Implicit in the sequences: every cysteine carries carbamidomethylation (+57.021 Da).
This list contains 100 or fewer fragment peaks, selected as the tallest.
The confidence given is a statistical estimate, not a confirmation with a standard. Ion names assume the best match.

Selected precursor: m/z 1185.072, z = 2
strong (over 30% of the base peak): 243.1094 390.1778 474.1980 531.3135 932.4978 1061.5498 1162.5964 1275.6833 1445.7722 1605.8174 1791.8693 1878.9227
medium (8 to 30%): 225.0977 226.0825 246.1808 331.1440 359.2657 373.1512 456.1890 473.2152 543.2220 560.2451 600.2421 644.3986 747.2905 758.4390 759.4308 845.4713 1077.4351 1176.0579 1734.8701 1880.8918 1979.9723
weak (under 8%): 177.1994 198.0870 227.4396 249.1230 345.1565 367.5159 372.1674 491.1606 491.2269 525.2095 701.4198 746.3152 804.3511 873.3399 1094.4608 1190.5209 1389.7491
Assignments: b2-H2O 225.0977, b2-NH3 226.0825, b2 243.1094, y2 246.1808, internal FT 249.1230, internal CGI 331.1440, y3 359.2657, b3-H2O 372.1674, b3-NH3 373.1512, b3 390.1778, b4-H2O 473.2152, b4-NH3 474.1980, b4 491.2269, y5 531.3135, b5-H2O 560.2451, y6 644.3986, y7 701.4198, b7-H2O 746.3152, b7-NH3 747.2905, y8 758.4390, y9 845.4713, y10 932.4978, y11 1061.5498, b10-NH3 1077.4351, b10 1094.4608, y12 1162.5964, prec-H2O++ 1176.0579, b11-NH3 1190.5209, y13 1275.6833, y15 1445.7722, y16 1605.8174, y17 1734.8701, y18 1791.8693, y19 1878.9227, y20 1979.9723
Proposed peptide: QNFTSGECGILTESSGGLGDIVK
Confidence in the match: secure
Molecular formula: C99H161N27O38S
Matched intensity: 87%
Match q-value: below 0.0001
Protein match: sn-glycerol-3-phosphate-binding periplasmic protein UgpB (Pden_4190, A1B9R0)
Taxon: Paracoccus denitrificans
Order not fixed by the main ion series: Q1-N2, G9-I10, G19-D20, V22-K23

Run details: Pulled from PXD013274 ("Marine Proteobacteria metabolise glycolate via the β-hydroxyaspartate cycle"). Sample: Paracoccus denitrificans PD1222. The sample: strain: PD1222; material: cells; time: mid-exponential phase; extract: SDS lysate, tryptic peptides (SP3). Digestion was done with trypsin. Which instrument? Q Exactive.